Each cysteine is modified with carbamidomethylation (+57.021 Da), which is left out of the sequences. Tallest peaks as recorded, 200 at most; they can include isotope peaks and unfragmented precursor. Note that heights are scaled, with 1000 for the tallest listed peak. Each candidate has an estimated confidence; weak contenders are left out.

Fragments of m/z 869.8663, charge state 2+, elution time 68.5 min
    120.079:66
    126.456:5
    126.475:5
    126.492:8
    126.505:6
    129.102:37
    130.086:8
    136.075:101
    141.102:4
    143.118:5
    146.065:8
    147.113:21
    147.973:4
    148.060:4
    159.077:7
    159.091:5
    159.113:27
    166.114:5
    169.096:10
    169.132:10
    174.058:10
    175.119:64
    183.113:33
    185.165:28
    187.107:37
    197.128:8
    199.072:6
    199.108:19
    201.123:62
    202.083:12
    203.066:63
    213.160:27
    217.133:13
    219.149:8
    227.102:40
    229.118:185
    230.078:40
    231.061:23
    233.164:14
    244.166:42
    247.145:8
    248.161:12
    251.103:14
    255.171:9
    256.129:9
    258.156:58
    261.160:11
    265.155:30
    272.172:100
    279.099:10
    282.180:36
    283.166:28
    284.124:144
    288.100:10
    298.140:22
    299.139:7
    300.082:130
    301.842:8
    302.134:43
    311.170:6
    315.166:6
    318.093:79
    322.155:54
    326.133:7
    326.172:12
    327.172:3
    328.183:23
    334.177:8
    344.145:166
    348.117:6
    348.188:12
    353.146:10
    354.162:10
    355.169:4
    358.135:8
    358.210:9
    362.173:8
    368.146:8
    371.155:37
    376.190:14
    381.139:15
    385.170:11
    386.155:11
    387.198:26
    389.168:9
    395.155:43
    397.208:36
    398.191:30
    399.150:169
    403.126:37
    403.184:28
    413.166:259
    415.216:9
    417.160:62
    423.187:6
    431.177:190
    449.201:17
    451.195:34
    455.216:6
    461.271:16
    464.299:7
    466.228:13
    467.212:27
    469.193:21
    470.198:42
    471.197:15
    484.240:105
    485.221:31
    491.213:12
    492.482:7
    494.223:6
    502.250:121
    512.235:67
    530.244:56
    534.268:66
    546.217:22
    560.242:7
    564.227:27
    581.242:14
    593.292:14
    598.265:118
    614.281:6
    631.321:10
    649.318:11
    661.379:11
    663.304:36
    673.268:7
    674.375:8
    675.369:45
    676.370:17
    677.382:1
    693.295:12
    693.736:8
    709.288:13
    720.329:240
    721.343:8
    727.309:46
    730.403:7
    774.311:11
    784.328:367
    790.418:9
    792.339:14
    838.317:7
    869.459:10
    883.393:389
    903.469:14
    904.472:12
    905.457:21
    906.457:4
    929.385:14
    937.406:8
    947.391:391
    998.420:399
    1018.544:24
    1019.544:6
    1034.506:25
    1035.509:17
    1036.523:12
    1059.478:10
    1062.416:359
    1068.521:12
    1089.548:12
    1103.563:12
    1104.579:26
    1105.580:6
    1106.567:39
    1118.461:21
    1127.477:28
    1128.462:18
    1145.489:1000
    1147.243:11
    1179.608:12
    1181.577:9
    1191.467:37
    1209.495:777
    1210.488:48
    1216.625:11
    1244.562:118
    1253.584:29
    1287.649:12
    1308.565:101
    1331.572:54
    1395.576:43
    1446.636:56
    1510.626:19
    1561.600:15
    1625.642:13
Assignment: LDDSVFDYGEFEM[+15.9949]R
Estimated probability: 99%
PTMs: oxidation on M13 | Monoisotopic mass: 1737.7192 Da | Error: -0.7 ppm | Explained intensity: 74% | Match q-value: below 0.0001 | Stretches of unproven order: none
Marked peaks:
mz,ion
120.079,imm(F)
136.075,imm(Y)
159.113,internal SV-CO
169.096,internal SV-H2O
175.119,y1+
187.107,internal SV
201.123,a2+
203.066,internal DS
219.149,internal VF-CO
229.118,b2+
231.061,internal DD
247.145,internal VF
251.103,internal DY-CO
258.156,y2-CH4SO+
279.099,internal DY
284.124,internal DSV-H2O
300.082,internal DDS-H2O
302.134,internal DSV
318.093,internal DDS
322.155,y2+
326.133,b3-H2O+
334.177,internal SVF
344.145,b3+
362.173,internal VFD
387.198,y3-CH4SO+
403.184,a4+
413.166,b4-H2O+
417.160,internal DDSV
431.177,b4+
449.201,internal DSVF
451.195,y3+
502.250,a5+
512.235,b5-H2O+
530.244,b5+
534.268,y4-CH4SO+
581.242,y4-NH3+
598.265,y4+
720.329,y6-CH4SO+
727.309,y5+
784.328,y6+
792.339,b7+
883.393,y7-CH4SO+
929.385,y7-H2O+
947.391,y7+
998.420,y8-CH4SO+
1062.416,y8+
1145.489,y9-CH4SO+
1191.467,y9-H2O+
1209.495,y9+
1210.488,y9+ M+1
1244.562,y10-CH4SO+
1308.565,y10+
1395.576,y11+
1510.626,y12+
1625.642,y13+

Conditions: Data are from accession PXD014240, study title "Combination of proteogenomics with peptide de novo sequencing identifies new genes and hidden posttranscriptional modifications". The sample is from Sordaria macrospora. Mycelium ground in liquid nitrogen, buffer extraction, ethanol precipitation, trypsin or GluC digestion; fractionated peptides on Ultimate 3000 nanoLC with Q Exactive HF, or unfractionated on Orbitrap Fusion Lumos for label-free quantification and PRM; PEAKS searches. Sample details: strain: R19027 (wild type); genotype: wild type; genome: PRJNA391581; material: mycelium; time: 7 days; medium: BMM liquid medium; method: trypsin digestion, pH 8. The peptides come from proteins digested with trypsin.